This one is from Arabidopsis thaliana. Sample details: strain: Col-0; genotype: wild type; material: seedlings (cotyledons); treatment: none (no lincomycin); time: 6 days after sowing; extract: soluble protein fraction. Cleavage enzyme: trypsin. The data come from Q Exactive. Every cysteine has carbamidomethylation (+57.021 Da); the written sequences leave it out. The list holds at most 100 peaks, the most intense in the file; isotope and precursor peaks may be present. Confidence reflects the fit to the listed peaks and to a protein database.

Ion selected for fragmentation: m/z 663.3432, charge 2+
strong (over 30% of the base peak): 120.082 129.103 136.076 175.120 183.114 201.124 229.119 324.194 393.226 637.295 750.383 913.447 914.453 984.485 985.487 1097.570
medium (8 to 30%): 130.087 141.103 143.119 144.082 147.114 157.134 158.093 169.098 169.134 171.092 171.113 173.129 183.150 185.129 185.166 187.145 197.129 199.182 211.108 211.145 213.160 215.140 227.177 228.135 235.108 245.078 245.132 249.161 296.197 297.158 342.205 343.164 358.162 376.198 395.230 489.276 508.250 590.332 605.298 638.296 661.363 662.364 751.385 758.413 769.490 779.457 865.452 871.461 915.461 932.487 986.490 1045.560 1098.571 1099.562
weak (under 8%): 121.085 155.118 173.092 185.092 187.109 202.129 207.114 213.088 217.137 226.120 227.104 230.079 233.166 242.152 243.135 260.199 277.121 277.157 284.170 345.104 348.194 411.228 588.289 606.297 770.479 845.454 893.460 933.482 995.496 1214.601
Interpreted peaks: 175.120 y1 +R; 393.226 y3 +FA; 508.250 y4 +D; 637.295 y5 +E; 750.383 y6 +L; 913.447 y7 +Y; 984.485 y8 +A; 1097.570 y9 +L; 229.119 b2 +EV; 342.205 b3 +L; 158.093 y1-NH3; 376.198 y3-NH3; 211.108 b2-H2O; 324.194 b3-H2O; 395.230 b4-H2O; 201.124 a2; 157.134 internal-LA-CO; 185.129 internal-LA; 185.166 internal-VL-CO; 207.114 internal-AY-CO; 213.160 internal-VL; 215.140 internal-LE-CO; 235.108 internal-AY; 243.135 internal-LE; 245.078 internal-ED; 249.161 internal-YL-CO; 277.157 internal-YL; 348.194 internal-LAY; 358.162 internal-LED; 120.082 imm F; 136.076 imm Y; 121.085 imm F M+1; 202.129 a2 M+1; 638.296 y5 M+1; 751.385 y6 M+1; 914.453 y7 M+1; 915.461 y7 M+2; 985.487 y8 M+1; 986.490 y8 M+2; 1098.571 y9 M+1
Peptide call: EVLAYLEDFAR, confident, 99%
Mods: none; Elemental formula: C61H92N14O19; Theoretical neutral mass: 1324.6663 Da; Error: +4.2 ppm; Matched intensity: 63%; Bonds covered: 8 of 10; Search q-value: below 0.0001; Protein: Flavin-containing monooxygenase FMO GS-OX5 (FMOGS-OX5, A8MRX0); Position in protein: 113-123; Species: Arabidopsis thaliana; Stretches of unproven order: E1-V2, F9-A10